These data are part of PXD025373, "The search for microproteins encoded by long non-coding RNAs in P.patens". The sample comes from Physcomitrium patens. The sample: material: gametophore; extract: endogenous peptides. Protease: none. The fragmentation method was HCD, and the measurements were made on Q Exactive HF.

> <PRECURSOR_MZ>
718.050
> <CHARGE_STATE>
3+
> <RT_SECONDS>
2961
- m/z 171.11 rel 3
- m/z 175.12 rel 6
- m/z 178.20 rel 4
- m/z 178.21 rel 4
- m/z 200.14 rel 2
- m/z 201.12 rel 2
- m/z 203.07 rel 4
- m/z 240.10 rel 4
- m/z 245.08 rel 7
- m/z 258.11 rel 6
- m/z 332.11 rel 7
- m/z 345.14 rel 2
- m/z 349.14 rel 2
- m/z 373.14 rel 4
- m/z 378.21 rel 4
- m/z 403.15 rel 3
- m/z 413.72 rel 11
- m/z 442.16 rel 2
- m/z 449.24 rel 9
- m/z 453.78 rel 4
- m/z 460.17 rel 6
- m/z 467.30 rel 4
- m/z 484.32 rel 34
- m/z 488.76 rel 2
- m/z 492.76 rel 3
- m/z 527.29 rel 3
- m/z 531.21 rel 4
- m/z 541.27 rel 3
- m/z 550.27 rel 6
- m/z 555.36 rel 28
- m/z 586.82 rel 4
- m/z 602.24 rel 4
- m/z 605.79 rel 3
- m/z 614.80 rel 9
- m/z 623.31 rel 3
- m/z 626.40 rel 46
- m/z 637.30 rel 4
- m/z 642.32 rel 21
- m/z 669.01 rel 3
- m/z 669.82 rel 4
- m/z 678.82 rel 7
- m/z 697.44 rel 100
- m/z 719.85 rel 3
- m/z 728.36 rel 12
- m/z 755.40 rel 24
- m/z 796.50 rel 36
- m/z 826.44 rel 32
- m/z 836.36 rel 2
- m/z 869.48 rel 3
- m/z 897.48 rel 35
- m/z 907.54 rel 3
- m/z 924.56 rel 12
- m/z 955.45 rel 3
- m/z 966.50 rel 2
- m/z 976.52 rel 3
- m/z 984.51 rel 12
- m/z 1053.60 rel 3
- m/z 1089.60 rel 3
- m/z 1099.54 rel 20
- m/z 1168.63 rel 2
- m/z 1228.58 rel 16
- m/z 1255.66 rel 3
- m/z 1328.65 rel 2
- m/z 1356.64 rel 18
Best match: RAGELDIAASDEQVAAAPLVR
Chance of being right: 99%
Intensity explained: 91%
Bond coverage: 14 of 20
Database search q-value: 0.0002
Taxon: Physcomitrium patens
Precursor neutral mass: 2151.128 Da
Matched peaks: 171.11 = int VA; 175.12 = y1; 203.07 = int SD; 240.10 = int EQ-H2O; 245.08 = int DE; 258.11 = int EQ; 332.11 = int SDE; 345.14 = int AASD; 373.14 = int DEQ; 378.21 = b7^2+; 403.15 = int ASDE; 413.72 = b8^2+; 449.24 = b9^2+; 460.17 = int SDEQ; 467.30 = y4-NH3; 484.32 = y4; 492.76 = b10^2+; 527.29 = b5; 541.27 = b11-H2O^2+; 550.27 = b11^2+; 555.36 = y5; 605.79 = b12-H2O^2+; 614.80 = b12^2+; 626.40 = y6; 642.32 = b6; 669.82 = b13-H2O^2+; 678.82 = b13^2+; 697.44 = y7; 728.36 = b14^2+; 755.40 = b7; 796.50 = y8; 826.44 = b8; 869.48 = a9; 897.48 = b9; 907.54 = y9-NH3; 924.56 = y9; 966.50 = b10-H2O; 984.51 = b10; 1053.60 = y10; 1099.54 = b11; 1168.63 = y11; 1228.58 = b12; 1255.66 = y12; 1328.65 = a13; 1356.64 = b13